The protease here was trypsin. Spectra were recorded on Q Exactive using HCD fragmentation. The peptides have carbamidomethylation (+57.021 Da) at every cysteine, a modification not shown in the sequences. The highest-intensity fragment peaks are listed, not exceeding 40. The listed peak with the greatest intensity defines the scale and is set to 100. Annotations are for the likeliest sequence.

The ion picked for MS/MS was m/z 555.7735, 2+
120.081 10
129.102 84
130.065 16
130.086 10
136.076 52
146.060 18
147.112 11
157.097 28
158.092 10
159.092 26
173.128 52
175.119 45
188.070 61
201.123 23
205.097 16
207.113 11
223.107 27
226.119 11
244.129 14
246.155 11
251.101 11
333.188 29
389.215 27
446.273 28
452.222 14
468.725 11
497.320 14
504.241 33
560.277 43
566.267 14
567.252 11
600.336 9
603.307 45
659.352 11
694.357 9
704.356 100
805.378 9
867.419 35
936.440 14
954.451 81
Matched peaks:
ion	m/z
y1	175.12
y3	389.22
y4	504.24
y5	603.31
y6	704.36
y7	867.42
y8	954.45
b2	157.10
b3	244.13
y1-NH3	158.09
y8-H2O^2	468.73
b3-H2O	226.12
a2	129.10
internal-TV-CO	173.13
internal-TV	201.12
internal-SY-CO	223.11
internal-SY	251.10
Y immonium	136.08
Candidate: GVSYTVDVDR
How sure: high, 99%
Modifications: none
Chemical formula: C47H75N13O18
Calculated monoisotopic mass: 1109.5353 Da
Error: -2.6 ppm
Matched intensity: 63%